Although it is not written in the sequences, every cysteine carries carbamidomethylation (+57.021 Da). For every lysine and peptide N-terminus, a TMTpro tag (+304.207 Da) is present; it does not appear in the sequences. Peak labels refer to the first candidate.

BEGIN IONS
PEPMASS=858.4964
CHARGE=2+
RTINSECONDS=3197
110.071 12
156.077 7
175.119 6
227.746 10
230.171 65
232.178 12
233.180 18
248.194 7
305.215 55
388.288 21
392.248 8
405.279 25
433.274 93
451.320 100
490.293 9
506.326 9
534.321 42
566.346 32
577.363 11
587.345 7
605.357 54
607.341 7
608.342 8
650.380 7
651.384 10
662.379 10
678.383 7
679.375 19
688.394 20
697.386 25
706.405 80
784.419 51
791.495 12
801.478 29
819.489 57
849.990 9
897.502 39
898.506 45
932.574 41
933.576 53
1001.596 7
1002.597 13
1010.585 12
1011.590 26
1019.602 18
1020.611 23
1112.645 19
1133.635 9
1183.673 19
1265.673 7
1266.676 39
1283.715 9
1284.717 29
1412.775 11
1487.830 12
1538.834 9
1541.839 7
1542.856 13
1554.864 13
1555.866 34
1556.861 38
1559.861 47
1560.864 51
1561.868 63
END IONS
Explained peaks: y1 at 451.32, y2 at 566.35, y3 at 697.39, y4 at 784.42, y5 at 897.50, y6 at 1010.59, y9 at 1283.72, b1 at 433.27, b2 at 534.32, b3 at 605.36, b4 at 706.41, b5 at 819.49, b6 at 932.57, b7 at 1019.60, b9 at 1265.67, y3-H2O at 679.38, b3-H2O at 587.35, b4-H2O at 688.39, b5-H2O at 801.48, b7-H2O at 1001.60, a1 at 405.28, a2 at 506.33, a3 at 577.36, a5 at 791.50, precursor-NH3++ at 849.99, whole tag at 305.22, y5 isotope at 898.51
Candidates:
* QTATILSMDK, confident, 99%
Mods: only the fixed ones | Precursor error: -0.1 ppm | Cleavages seen: 9 of 9 | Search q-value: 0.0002 | Protein: GTP-binding protein 1 (GTPBP1, O00178) | Protein positions: 520-529 | Species: Homo sapiens | Precursor neutral mass: 1714.978 Da

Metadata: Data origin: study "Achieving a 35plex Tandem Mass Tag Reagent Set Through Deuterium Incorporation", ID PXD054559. Organism(s): Homo sapiens. Cleavage enzyme: trypsin. The technique used to fragment the peptides was HCD.